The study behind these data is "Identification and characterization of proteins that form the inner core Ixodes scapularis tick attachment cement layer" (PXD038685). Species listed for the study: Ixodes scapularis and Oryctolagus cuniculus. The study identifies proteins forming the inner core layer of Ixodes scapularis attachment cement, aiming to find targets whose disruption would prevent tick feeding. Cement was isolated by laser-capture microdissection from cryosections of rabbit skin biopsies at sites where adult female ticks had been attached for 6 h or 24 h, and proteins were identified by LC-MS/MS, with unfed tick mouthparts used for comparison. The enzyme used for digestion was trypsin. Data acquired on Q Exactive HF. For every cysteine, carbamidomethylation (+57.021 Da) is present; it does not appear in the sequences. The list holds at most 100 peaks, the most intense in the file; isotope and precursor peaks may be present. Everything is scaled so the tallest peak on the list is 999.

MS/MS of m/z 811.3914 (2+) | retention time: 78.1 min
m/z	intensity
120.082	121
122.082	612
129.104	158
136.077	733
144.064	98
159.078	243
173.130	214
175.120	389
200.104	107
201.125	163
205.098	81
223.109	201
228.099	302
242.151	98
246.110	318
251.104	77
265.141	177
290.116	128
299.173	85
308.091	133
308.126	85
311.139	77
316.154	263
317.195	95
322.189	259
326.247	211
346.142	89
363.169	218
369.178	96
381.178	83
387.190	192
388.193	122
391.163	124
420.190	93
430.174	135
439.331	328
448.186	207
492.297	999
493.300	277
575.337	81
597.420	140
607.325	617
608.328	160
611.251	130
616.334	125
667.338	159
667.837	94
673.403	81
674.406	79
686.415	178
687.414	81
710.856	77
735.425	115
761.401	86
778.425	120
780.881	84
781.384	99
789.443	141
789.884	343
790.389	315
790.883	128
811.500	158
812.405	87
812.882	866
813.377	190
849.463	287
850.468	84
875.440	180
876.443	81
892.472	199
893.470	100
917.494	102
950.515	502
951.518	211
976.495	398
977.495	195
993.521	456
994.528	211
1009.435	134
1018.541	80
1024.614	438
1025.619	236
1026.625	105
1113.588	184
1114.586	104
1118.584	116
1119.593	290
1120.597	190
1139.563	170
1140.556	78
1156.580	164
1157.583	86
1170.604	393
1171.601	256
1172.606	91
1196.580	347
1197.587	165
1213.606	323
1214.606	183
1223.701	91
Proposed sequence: no peptide assigned